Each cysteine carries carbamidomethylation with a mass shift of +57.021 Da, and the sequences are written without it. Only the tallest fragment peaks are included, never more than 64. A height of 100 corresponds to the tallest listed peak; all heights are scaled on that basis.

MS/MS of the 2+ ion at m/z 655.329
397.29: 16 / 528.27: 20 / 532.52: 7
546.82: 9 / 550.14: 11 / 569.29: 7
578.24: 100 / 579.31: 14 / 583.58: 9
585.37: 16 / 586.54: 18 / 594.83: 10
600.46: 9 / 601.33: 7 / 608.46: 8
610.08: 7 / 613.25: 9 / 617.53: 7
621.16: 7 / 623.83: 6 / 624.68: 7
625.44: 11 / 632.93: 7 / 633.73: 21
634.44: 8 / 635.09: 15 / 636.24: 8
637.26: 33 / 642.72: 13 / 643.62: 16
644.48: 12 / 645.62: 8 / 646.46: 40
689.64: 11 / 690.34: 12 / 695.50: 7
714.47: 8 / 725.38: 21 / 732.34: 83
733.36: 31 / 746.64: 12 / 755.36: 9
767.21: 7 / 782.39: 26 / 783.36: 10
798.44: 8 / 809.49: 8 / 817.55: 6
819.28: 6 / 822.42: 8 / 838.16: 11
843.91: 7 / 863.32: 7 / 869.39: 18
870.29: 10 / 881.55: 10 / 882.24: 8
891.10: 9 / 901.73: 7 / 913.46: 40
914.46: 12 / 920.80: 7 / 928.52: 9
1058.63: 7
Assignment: VTPVMGFPVESF
Assignment confidence: fairly high
Also possible: none in contention
Formula: C62H92N12O17S | Calculated mass: 1308.6424 Da | Intensity explained: 48% | Cleavages seen: 5 of 11 | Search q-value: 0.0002 | From protein: NADP-dependent oxidoreductase domain-containing protein (KP509_06G005400, A0A8T2UI69) | Protein positions: 189-200 | Protein's organism: Ceratopteris richardii
Peak annotations:
397.29: 16 "b4+" / 528.27: 20 "b5+" / 532.52: 7 "unassigned"
546.82: 9 "unassigned" / 550.14: 11 "unassigned" / 569.29: 7 "unassigned"
578.24: 100 "y5+" / 579.31: 14 "y5+ iso1" / 583.58: 9 "unassigned"
585.37: 16 "b6+" / 586.54: 18 "unassigned" / 594.83: 10 "unassigned"
600.46: 9 "unassigned" / 601.33: 7 "unassigned" / 608.46: 8 "unassigned"
610.08: 7 "unassigned" / 613.25: 9 "unassigned" / 617.53: 7 "unassigned"
621.16: 7 "unassigned" / 623.83: 6 "unassigned" / 624.68: 7 "unassigned"
625.44: 11 "unassigned" / 632.93: 7 "unassigned" / 633.73: 21 "unassigned"
634.44: 8 "unassigned" / 635.09: 15 "unassigned" / 636.24: 8 "unassigned"
637.26: 33 "unassigned" / 642.72: 13 "unassigned" / 643.62: 16 "unassigned"
644.48: 12 "unassigned" / 645.62: 8 "unassigned" / 646.46: 40 "parent-H2O++"
689.64: 11 "unassigned" / 690.34: 12 "unassigned" / 695.50: 7 "unassigned"
714.47: 8 "b7-H2O+" / 725.38: 21 "y6+" / 732.34: 83 "b7+"
733.36: 31 "b7+ iso1" / 746.64: 12 "unassigned" / 755.36: 9 "unassigned"
767.21: 7 "unassigned" / 782.39: 26 "y7+" / 783.36: 10 "y7+ iso1"
798.44: 8 "unassigned" / 809.49: 8 "unassigned" / 817.55: 6 "unassigned"
819.28: 6 "unassigned" / 822.42: 8 "unassigned" / 838.16: 11 "unassigned"
843.91: 7 "unassigned" / 863.32: 7 "unassigned" / 869.39: 18 "unassigned"
870.29: 10 "unassigned" / 881.55: 10 "unassigned" / 882.24: 8 "unassigned"
891.10: 9 "unassigned" / 901.73: 7 "unassigned" / 913.46: 40 "y8+"
914.46: 12 "y8+ iso1" / 920.80: 7 "unassigned" / 928.52: 9 "b9+"
1058.63: 7 "unassigned"

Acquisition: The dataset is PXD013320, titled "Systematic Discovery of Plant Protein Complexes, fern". The sample was sourced from Ceratopteris richardii. Conditions of this sample: run type: fraction series; material: frond extract; extract: native extract, size exclusion chromatography. The protease here was trypsin. Measurements were performed with Orbitrap Fusion as the instrument. Fragments were measured at unit resolution, so match them within 0.5 m/z.